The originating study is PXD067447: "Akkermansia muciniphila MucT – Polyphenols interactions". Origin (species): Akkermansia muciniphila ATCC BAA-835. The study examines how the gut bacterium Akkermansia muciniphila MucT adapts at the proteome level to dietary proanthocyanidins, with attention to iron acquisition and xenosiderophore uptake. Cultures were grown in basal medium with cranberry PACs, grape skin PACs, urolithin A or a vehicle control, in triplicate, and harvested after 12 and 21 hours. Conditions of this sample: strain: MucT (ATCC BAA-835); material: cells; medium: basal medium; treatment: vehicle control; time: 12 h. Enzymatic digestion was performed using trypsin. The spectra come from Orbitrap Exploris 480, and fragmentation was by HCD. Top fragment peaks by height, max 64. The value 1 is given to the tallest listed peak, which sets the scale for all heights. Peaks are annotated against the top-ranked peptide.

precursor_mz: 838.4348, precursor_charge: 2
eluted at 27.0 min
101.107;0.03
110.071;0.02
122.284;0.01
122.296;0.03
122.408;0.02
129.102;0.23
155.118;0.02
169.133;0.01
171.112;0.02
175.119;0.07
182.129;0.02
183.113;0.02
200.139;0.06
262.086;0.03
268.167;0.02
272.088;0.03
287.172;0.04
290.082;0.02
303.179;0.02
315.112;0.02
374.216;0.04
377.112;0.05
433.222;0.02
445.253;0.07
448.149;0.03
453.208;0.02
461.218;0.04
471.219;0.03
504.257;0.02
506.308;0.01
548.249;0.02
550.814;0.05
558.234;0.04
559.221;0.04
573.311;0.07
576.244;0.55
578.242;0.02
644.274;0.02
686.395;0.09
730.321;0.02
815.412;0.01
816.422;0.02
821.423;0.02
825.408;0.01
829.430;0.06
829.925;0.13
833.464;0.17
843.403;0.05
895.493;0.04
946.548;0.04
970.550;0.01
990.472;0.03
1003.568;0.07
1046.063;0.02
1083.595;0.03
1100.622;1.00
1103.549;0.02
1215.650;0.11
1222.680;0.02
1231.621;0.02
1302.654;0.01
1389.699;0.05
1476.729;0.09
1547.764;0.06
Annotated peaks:
101.107  a1+
171.112  GL internal
175.119  y1+
182.129  b2-H2O+
183.113  b2-NH3+
200.139  b2+
262.086  SC[Propionamide] internal
268.167  PGL internal
287.172  b3+
290.082  C[Propionamide]D internal
303.179  y2+
374.216  y3+
377.112  SC[Propionamide]D internal
433.222  a4+
445.253  y4+
448.149  ASC[Propionamide]D internal
461.218  b4+
548.249  a5+
550.814  y10++
558.234  b5-H2O+
559.221  b5-NH3+
573.311  y5+
576.244  b5+
686.395  y6+
730.321  b7+
815.412  a8+
829.430  prec-H2O++
829.925  prec-NH3++
833.464  y7+
843.403  b8+
946.548  y8+
990.472  b9+
1003.568  y9+
1083.595  y10-NH3+
1100.622  y10+
1103.549  b10+
1215.650  y11+
1231.621  b11+
1302.654  b12+
1389.699  y12+
1476.729  y13+
1547.764  y14+
Match: KASC[Propionamide]DPGLFLQAAQR - 90%
PTMs: propionamide on C4
Chemical formula: C72H118N22O22S
Precursor mass error: +2.3 ppm
Intensity explained: 84%
Taxon: Akkermansia muciniphila
Observed mass: 1674.855 Da
Residues the ladder does not order: none